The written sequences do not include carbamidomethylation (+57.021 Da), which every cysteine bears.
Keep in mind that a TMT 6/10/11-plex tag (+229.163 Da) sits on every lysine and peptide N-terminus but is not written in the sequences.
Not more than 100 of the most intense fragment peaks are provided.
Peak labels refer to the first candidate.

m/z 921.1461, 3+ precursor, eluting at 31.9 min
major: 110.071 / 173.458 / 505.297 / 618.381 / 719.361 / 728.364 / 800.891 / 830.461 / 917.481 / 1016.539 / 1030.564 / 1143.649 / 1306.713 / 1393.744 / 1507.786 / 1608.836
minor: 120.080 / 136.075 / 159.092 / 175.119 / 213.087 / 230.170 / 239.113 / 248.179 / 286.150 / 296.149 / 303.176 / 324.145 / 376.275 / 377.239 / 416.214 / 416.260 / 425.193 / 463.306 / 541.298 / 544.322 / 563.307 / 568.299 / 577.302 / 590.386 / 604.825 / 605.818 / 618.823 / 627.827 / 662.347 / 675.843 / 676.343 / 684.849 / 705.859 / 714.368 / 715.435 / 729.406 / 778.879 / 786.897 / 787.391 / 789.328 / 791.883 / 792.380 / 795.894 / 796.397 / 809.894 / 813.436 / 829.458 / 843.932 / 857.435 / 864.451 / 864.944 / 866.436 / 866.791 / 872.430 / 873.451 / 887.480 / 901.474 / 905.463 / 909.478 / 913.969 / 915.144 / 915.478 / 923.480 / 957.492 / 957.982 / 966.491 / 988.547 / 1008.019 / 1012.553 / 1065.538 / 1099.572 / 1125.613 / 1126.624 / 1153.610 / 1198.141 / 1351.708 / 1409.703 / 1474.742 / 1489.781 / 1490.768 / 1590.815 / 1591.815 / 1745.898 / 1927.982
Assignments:
y1+ +R: 175.119
y2+ +Q: 303.176
y3+ +L: 416.260
y4+ +Q: 544.322
y6+ +NA: 729.406
y8+ +ST: 917.481
y9+ +L: 1030.564
y10+ +L: 1143.649
y11+ +Y: 1306.713
y12+ +S: 1393.744
y13+ +N: 1507.786
y14+ +T: 1608.836
y15+ +H: 1745.898
y15++: 873.451
b1+ +F: 377.239
b2+ +Q: 505.297
b3+ +L: 618.381
b4+ +P: 715.435
b5+ +D: 830.461
b6+ +W: 1016.539
b7++ +H: 577.302
b8++ +T: 627.827
b9++ +N: 684.849
b10++ +S: 728.364
b11++ +Y: 809.894
b12++ +L: 866.436
b14++ +LS: 966.491
y2-NH3+: 286.150
y9-H2O+: 1012.553
y10-NH3+: 1126.624
y13-H2O+: 1489.781
y13-NH3+: 1490.768
y14-H2O+: 1590.815
y14-NH3+: 1591.815
y15-H2O++: 864.451
y15-NH3++: 864.944
b5-NH3+: 813.436
b7-H2O++: 568.299
b8-H2O++: 618.823
b9-H2O++: 675.843
b10-H2O++: 719.361
b11-H2O++: 800.891
b12-H2O++: 857.435
b13-H2O++: 913.969
b14-H2O++: 957.492
b14-NH3++: 957.982
b15-H2O++: 1008.019
b16-NH3++: 1065.538
a3+: 590.386
a6+: 988.547
prec-H2O+++: 915.144
prec-NH3+++: 915.478
int. PD: 213.087
int. HT: 239.113
int. WH-CO: 296.149
int. WH: 324.145
int. LSTN: 416.214
int. WHT: 425.193
imm H: 110.071
imm F: 120.080
imm Y: 136.075
imm W: 159.092
whole tag: 230.170
b9-H2O++ iso1: 676.343
Assignment: FQLPDWHTNSYLLSTNAQLQR
ID confidence: secure, 99%
PTMs: only the fixed ones; Elemental formula: C122[13C]4H190N33[15N]O36; Calculated mass: 2760.4187 Da; Explained intensity: 81%; Bond coverage: 19 of 20; Protein match: Tektin-2 (TEKT2, Q9UIF3); Observed mass: 2760.416 Da

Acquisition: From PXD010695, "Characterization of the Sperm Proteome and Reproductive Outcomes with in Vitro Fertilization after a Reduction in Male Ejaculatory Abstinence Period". Sample species: Homo sapiens. The sample: material: sperm from semen; clinical group: normal. The peptides come from proteins digested with trypsin. The mass spectrometer used was Orbitrap Fusion, with HCD as the fragmentation method.